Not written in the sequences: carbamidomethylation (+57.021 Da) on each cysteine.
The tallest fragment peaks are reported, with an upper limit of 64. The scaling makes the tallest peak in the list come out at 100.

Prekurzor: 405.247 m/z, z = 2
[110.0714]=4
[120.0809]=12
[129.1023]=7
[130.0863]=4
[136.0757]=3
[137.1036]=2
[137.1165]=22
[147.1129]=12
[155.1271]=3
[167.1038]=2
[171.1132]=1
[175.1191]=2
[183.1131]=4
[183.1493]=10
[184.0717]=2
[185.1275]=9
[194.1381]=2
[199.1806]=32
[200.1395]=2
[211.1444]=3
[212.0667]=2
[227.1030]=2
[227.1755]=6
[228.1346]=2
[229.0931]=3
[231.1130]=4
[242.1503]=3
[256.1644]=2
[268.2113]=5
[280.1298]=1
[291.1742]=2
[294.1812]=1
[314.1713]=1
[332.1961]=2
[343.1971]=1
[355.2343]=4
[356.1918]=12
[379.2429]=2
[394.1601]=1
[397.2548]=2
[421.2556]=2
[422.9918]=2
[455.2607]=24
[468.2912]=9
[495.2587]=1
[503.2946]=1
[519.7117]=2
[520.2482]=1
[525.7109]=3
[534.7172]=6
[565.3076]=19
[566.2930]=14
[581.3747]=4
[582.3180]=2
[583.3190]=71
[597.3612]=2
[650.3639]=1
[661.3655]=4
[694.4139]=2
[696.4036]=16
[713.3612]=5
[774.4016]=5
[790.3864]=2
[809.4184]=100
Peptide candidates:
- IIQVGNR[Label:13C(6)15N(4)] (80%)
- ILQVGNR[Label:13C(6)15N(4)] (20%)
Leucine and isoleucine cannot be told apart here.
Measured neutral mass: 808.479 Da
Identified fragments under the best match:
  185.13 y1
  199.18 a2
  227.18 b2
  228.13 y4^2+
  355.23 b3
  356.19 y3
  455.26 y4
  566.29 y5-17
  583.32 y5
  696.40 y6

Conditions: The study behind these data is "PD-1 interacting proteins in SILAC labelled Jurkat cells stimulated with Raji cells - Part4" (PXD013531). The sample was obtained from Homo sapiens. Conditions of this sample: strain: Jurkat T cells with heavy-labelled Raji B cells; material: PD-1-OST affinity-purified complexes from cell lysate; extract: Strep-Tactin affinity purification. Proteolysis: trypsin. Data acquired on Orbitrap Fusion Lumos. These are deconvoluted peaks, so an ion of higher charge, the precursor included, can appear at its 1+ m/z.